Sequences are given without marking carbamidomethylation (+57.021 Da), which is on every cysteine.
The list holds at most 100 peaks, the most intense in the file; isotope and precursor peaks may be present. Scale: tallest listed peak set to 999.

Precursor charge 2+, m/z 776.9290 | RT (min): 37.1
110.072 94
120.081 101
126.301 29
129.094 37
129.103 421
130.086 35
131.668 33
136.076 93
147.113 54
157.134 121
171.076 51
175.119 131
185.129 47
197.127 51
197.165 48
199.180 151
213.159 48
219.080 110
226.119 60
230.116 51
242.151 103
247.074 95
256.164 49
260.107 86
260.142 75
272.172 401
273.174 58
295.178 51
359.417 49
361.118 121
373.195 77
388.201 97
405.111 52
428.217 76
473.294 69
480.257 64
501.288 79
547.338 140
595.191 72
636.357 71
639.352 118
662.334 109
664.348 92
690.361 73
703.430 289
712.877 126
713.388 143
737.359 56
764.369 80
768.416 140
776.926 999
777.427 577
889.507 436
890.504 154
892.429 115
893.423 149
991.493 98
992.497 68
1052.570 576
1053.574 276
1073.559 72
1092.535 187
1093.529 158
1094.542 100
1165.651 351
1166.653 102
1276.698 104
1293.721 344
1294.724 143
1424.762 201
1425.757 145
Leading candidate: KMQLYWGVRPFK [99%]
Molecular formula: C75H113N19O15S; Intensity explained: 63%; From protein: Pyruvate kinase (pyk, B0M9Z8); Stretches of unproven order: G7-V8, R9-F11
Ions assigned:
imm F	120.08
y_1-H2O	129.10
y_1-NH3	130.09
imm Y	136.08
y_1	147.11
internal QL	242.15
internal MQ	260.11
b_2	260.14
b_3	388.20
a_4	473.29
b_4	501.29
y_4	547.34
a_5	636.36
b_5	664.35
y_6	703.43
y_11++	712.88
precursor-NH3++	768.42
precursor++	776.93
precursor++ isotope	777.43
y_7	889.51
y_7 isotope	890.50
y_8	1052.57
y_8 isotope	1053.57
y_9	1165.65
y_9 isotope	1166.65
y_10-NH3	1276.70
y_10	1293.72
y_10 isotope	1294.72
y_11	1424.76
y_11 isotope	1425.76

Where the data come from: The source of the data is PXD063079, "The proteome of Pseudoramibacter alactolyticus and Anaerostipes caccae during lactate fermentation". Species listed for the study: Anaerostipes caccae and Pseudoramibacter alactolyticus. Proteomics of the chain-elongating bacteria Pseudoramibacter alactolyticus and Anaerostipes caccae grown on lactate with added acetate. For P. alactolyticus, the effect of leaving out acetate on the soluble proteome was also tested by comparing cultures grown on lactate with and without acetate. Mid-exponential cell pellets lysed by bead beating in deoxycholate/B-PER, TCA precipitation, reduction/alkylation, trypsin digestion, C18 tip cleanup; label-free nanoLC-MS/MS on Q Exactive, C18, positive mode, Top10 DDA. Sample conditions: material: cells; time: mid-exponential phase. Protease used: trypsin. Instrument and fragmentation method: Q Exactive, HCD.